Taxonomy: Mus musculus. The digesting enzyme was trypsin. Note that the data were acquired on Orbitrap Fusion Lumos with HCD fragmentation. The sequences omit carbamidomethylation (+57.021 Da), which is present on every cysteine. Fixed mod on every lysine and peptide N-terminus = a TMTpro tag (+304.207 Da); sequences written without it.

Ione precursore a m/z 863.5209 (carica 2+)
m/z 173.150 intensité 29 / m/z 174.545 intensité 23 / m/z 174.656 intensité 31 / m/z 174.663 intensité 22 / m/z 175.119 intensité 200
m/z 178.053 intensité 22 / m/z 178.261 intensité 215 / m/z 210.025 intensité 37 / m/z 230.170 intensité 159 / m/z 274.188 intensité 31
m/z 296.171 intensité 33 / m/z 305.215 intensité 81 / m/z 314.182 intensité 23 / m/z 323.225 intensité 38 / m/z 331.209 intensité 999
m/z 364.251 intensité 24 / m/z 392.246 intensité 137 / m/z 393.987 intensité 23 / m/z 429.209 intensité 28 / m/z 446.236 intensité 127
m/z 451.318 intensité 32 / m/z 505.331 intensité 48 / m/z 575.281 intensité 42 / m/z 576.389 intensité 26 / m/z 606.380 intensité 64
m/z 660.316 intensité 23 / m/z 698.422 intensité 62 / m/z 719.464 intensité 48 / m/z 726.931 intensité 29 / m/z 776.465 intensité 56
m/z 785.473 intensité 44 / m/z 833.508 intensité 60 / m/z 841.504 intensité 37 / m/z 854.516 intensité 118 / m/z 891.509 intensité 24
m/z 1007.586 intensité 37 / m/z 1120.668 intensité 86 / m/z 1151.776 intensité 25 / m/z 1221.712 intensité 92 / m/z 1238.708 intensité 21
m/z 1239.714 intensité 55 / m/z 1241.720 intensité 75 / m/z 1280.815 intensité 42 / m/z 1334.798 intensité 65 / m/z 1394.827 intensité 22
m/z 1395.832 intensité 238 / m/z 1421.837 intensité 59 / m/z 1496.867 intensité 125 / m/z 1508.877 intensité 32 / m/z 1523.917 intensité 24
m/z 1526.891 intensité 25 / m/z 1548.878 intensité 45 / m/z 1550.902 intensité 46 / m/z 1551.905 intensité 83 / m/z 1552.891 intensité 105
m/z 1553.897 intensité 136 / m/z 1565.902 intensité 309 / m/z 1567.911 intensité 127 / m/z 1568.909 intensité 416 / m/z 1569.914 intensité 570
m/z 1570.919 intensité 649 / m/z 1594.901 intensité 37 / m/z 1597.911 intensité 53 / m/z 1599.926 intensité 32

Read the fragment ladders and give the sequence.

Precursor m/z 863.5209, charge 2+, neutral mass 1725.027 Da.

y ladder, read from the C-terminal end, beginning with water plus a proton (19.018):
y1 175.119: +156.101 = R
y2 274.188: +99.069 = V
y3 331.209: +57.021 = G
y4 446.236: +115.027 = D
y5 575.281: +129.045 = E
y6 1007.586: +432.305 = K(+304.21)
y7 1120.668: +113.082 = L/I
y8 1221.712: +101.044 = T
y9 1334.798: +113.086 = L/I
Spacing between the final y ion and MH+: 391.24 = S with the terminal +304.21

b series, read from the N-terminus, starting from a proton (1.007):
b1 392.246: +391.239 = S with the terminal +304.21
b2 505.331: +113.085 = L/I
b3 606.380: +101.049 = T
b4 719.464: +113.084 = L/I
b5 1151.776: +432.312 = K(+304.21)
b6 1280.815: +129.039 = E
b7 1395.832: +115.017 = D
The gap from the last b ion to the whole peptide (MH+, less water) is 312.19, which corresponds to a mass that would fit R + R

The peptide that matches is SITLKEDGVR, with a calculated mass of 1725.028 Da. These steps cannot tell L from I.

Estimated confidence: 99%
Assignments: 331.209 y3, 1395.832 b7, 175.119 y1, 392.246 b1, 446.236 y4, 854.516 precursor-18^2, 1221.712 y8, 1120.668 y7, 305.215 intact tag, 1334.798 y9, 606.380 b3, 698.422 b7^2, 776.465 b9^2, 719.464 b4, 505.331 b2, 575.281 y5, 1280.815 b6, 1007.586 y6, 274.188 y2, 726.931 b8^2, 429.209 y4-17, 576.389 b5^2, 1151.776 b5, 364.251 a1, 314.182 y3-17